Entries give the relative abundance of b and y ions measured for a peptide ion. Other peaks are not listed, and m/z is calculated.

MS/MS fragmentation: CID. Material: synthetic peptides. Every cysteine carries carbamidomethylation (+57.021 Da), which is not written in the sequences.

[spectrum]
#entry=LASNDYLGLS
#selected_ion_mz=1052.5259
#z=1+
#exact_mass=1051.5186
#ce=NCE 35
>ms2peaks
{501.230, 4.0} [b5], {552.303, 4.0} [y5], {664.294, 13.0} [b6], {777.378, 25.0} [b7], {781.373, 2.0} [y7], {834.399, 22.0} [b8]
{868.405, 7.0} [y8], {947.483, 100.0} [b9]

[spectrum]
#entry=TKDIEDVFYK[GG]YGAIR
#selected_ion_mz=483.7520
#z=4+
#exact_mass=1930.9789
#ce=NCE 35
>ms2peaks
{175.119, 3.0} [y1], {208.634, 4.0} [y4(2+)], {230.150, 3.0} [b2], {288.203, 7.0} [y2], {290.166, 8.0} [y5(2+)], {294.155, 10.0} [b5(2+)]
{328.847, 3.0} [y7(3+)], {345.177, 2.0} [b3], {351.669, 12.0} [b6(2+)], {359.240, 10.0} [y3], {377.870, 33.0} [y8(3+)], {401.203, 39.0} [b7(2+)]
{411.235, 22.0} [y6(2+)], {416.262, 37.0} [y4], {449.235, 8.0} [y10(3+)], {451.894, 23.0} [b10(3+)], {458.261, 26.0} [b4], {474.737, 22.0} [b8(2+)]
{492.767, 40.0} [y7(2+)], {506.249, 3.0} [b11(3+)], {525.256, 7.0} [b12(3+)], {529.944, 2.0} [y12(3+)], {548.935, 3.0} [b13(3+)], {556.269, 6.0} [b9(2+)]
{566.301, 100.0} [y8(2+)], {568.286, 4.0} [y13(3+)], {579.325, 25.0} [y5], {586.630, 2.0} [b14(3+)], {587.304, 10.0} [b5], {610.984, 5.0} [y14(3+)]
{615.835, 14.0} [y9(2+)], {673.349, 17.0} [y10(2+)], {677.338, 26.0} [b10(2+)], {702.330, 21.0} [b6], {737.870, 1.0} [y11(2+)], {758.870, 7.0} [b11(2+)]
{787.380, 2.0} [b12(2+)], {801.399, 15.0} [b7], {821.463, 2.0} [y6], {822.899, 1.0} [b13(2+)], {851.925, 2.0} [y13(2+)], {948.467, 2.0} [b8]

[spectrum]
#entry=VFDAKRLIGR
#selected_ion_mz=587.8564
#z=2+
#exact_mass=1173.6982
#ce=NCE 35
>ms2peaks
{175.119, 7.0} [y1], {232.140, 3.0} [y2], {307.708, 1.0} [y5(2+)], {345.224, 6.0} [y3], {359.206, 1.0} [b6(2+)], {362.171, 5.0} [b3]
{371.756, 3.0} [y6(2+)], {407.275, 100.0} [y7(2+)], {415.748, 15.0} [b7(2+)], {433.208, 3.0} [b4], {458.309, 13.0} [y4], {464.788, 13.0} [y8(2+)]
{472.290, 3.0} [b8(2+)], {500.801, 6.0} [b9(2+)], {538.322, 10.0} [y9(2+)], {561.303, 6.0} [b5], {614.410, 4.0} [y5], {717.404, 3.0} [b6]
{742.505, 2.0} [y6], {813.542, 2.0} [y7], {928.569, 2.0} [y8], {1000.594, 11.0} [b9]

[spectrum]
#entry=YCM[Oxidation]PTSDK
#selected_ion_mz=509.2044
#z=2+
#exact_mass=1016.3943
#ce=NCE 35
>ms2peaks
{225.613, 3.0} [y4(2+)], {262.140, 4.0} [y2], {274.140, 3.0} [y5(2+)], {324.101, 49.0} [b2], {347.657, 3.0} [y6(2+)], {349.172, 9.0} [y3]
{427.673, 24.0} [y7(2+)], {450.219, 8.0} [y4], {471.137, 34.0} [b3], {547.272, 68.0} [y5], {568.189, 2.0} [b4], {669.237, 5.0} [b5]
{694.308, 100.0} [y6], {756.269, 3.0} [b6], {854.338, 11.0} [y7], {871.296, 10.0} [b7]

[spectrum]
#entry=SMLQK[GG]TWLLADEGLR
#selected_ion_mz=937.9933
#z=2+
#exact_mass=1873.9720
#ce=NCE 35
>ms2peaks
{288.203, 1.0} [y2], {332.164, 3.0} [b3], {345.224, 13.0} [y3], {460.222, 5.0} [b4], {474.267, 45.0} [y4], {589.294, 45.0} [y5]
{643.850, 7.0} [b10(2+)], {660.331, 93.0} [y6], {701.363, 1.0} [b11(2+)], {702.360, 25.0} [b5], {708.386, 11.0} [y11(2+)], {772.415, 17.0} [y12(2+)]
{773.415, 100.0} [y7], {794.395, 1.0} [b13(2+)], {803.408, 24.0} [b6], {828.957, 48.0} [y13(2+)], {886.499, 67.0} [y8], {894.477, 6.0} [y14(2+)]
{989.487, 20.0} [b7], {1072.579, 76.0} [y9], {1102.571, 37.0} [b8], {1173.626, 95.0} [y10], {1215.655, 45.0} [b9], {1286.693, 26.0} [b10]
{1401.719, 15.0} [b11], {1415.764, 34.0} [y11], {1530.762, 7.0} [b12], {1543.823, 6.0} [y12], {1700.868, 7.0} [b14]

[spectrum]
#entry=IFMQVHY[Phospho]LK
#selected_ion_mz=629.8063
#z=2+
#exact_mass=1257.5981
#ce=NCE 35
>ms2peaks
{260.197, 10.0} [y2], {261.160, 24.0} [b2], {370.181, 1.0} [y5(2+)], {392.200, 5.0} [b3], {434.210, 3.0} [y6(2+)], {499.730, 100.0} [y7(2+)]
{503.227, 37.0} [y3], {520.259, 7.0} [b4], {556.754, 2.0} [b8(2+)], {573.264, 71.0} [y8(2+)], {619.327, 9.0} [b5], {640.285, 43.0} [y4]
{739.354, 48.0} [y5], {756.386, 22.0} [b6], {867.412, 9.0} [y6], {998.453, 59.0} [y7], {999.416, 31.0} [b7], {1112.500, 29.0} [b8]
{1145.521, 5.0} [y8]

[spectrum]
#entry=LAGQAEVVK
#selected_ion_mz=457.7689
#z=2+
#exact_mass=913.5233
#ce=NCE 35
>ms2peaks
{147.113, 3.0} [y1], {185.128, 28.0} [b2], {242.150, 3.0} [b3], {246.181, 3.0} [y2], {345.250, 5.0} [y3], {365.708, 6.0} [y7(2+)]
{370.208, 6.0} [b4], {401.227, 8.0} [y8(2+)], {441.246, 3.0} [b5], {474.292, 5.0} [y4], {545.329, 18.0} [y5], {570.288, 2.0} [b6]
{669.357, 2.0} [b7], {673.388, 5.0} [y6], {730.409, 100.0} [y7], {768.425, 7.0} [b8], {801.446, 16.0} [y8]

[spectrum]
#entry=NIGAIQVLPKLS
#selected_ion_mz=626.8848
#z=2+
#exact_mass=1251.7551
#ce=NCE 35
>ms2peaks
{219.134, 1.0} [y2], {228.134, 5.0} [b2], {285.156, 3.0} [b3], {347.229, 3.0} [y3], {356.193, 5.0} [b4], {444.282, 100.0} [y4]
{469.277, 8.0} [b5], {484.811, 1.0} [y9(2+)], {513.321, 14.0} [y10(2+)], {517.821, 19.0} [b10(2+)], {557.366, 19.0} [y5], {569.863, 5.0} [y11(2+)]
{574.364, 40.0} [b11(2+)], {597.336, 13.0} [b6], {656.434, 10.0} [y6], {696.404, 15.0} [b7], {784.493, 9.0} [y7], {809.488, 58.0} [b8]
{897.577, 7.0} [y8], {906.541, 3.0} [b9], {968.614, 2.0} [y9], {1025.635, 22.0} [y10], {1034.636, 9.0} [b10], {1147.720, 1.0} [b11]

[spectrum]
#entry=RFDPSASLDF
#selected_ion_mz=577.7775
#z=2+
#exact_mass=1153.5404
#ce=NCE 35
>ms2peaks
{166.086, 10.0} [y1], {281.113, 60.0} [y2], {304.177, 2.0} [b2], {381.182, 5.0} [b7(2+)], {394.197, 17.0} [y3], {419.204, 27.0} [b3]
{437.725, 33.0} [b8(2+)], {481.229, 43.0} [y4], {495.238, 98.0} [b9(2+)], {516.257, 2.0} [b4], {552.266, 6.0} [y5], {603.289, 12.0} [b5]
{674.326, 61.0} [b6], {736.351, 15.0} [y7], {761.358, 38.0} [b7], {851.378, 2.0} [y8], {874.442, 100.0} [b8], {989.469, 69.0} [b9]

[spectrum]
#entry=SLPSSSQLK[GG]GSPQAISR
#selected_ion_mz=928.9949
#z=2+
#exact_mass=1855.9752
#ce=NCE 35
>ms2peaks
{262.151, 1.0} [y2], {375.235, 2.0} [y3], {446.272, 2.0} [y4], {671.383, 24.0} [y6], {693.378, 1.0} [y12(2+)], {736.894, 3.0} [y13(2+)]
{758.416, 7.0} [y7], {800.415, 3.0} [b8], {815.437, 32.0} [y8], {828.937, 100.0} [y15(2+)], {885.479, 1.0} [y16(2+)], {1042.553, 10.0} [b9]
{1057.575, 14.0} [y9], {1099.574, 2.0} [b10], {1170.659, 7.0} [y10], {1186.606, 8.0} [b11], {1298.718, 3.0} [y11], {1385.750, 3.0} [y12]
{1411.718, 2.0} [b13], {1472.782, 1.0} [y13], {1482.755, 2.0} [b14], {1559.814, 1.0} [y14], {1595.839, 5.0} [b15], {1682.871, 1.0} [b16]

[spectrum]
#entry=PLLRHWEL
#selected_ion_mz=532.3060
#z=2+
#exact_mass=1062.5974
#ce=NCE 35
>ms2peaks
{211.144, 3.0} [b2], {324.228, 2.0} [b3], {402.237, 16.0} [b6(2+)], {427.238, 2.0} [y6(2+)], {447.224, 3.0} [y3], {466.759, 100.0} [b7(2+)]
{480.329, 5.0} [b4], {483.780, 5.0} [y7(2+)], {584.283, 2.0} [y4], {617.388, 17.0} [b5], {740.384, 4.0} [y5], {803.468, 10.0} [b6]
{853.468, 10.0} [y6], {966.552, 1.0} [y7]